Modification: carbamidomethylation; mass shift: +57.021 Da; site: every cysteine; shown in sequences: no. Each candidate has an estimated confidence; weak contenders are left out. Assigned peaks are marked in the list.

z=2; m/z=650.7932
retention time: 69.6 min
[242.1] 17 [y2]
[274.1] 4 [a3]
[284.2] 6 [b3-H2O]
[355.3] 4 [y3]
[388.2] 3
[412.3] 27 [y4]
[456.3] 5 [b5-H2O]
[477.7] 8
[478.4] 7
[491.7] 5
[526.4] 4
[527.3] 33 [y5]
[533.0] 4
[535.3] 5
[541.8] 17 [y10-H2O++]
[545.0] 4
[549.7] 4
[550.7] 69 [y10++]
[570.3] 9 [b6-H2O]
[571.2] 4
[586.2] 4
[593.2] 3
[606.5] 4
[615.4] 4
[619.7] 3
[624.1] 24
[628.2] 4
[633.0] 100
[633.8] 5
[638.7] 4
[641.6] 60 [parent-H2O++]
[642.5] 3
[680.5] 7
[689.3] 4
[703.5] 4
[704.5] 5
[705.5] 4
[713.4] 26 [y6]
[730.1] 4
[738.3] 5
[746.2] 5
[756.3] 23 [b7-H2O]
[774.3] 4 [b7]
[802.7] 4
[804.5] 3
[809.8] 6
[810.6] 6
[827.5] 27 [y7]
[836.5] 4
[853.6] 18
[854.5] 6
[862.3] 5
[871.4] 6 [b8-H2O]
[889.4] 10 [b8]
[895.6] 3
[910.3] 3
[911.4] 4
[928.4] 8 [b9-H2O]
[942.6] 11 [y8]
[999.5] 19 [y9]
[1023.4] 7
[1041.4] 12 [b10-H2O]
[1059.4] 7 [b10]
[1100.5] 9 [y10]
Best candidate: EATGDNWDGLGR(+10) [99%]
Modifications: a heavy SILAC label on R12; Monoisotopic mass: 1299.5719 Da; Mass error: -0.0 ppm; Matched intensity: 57%; Cleavages seen: 9 of 11; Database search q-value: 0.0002; Protein: Probable quinol oxidase subunit 1 (qoxB, Q99V37); Location: 522-533; Species: Staphylococcus aureus; Measured neutral mass: 1299.572 Da; Residues the ladder does not order: E1-A2, G11-R12

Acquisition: The sample comes from Staphylococcus aureus subsp. aureus str. Newman. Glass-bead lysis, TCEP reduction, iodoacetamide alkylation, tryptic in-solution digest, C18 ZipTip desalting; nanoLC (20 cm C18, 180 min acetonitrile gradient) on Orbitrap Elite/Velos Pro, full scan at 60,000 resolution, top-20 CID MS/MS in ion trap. Proteins were subjected to digestion with trypsin. Fragmentation was carried out by CID. The fragment scans are low resolution (about ±0.5 m/z).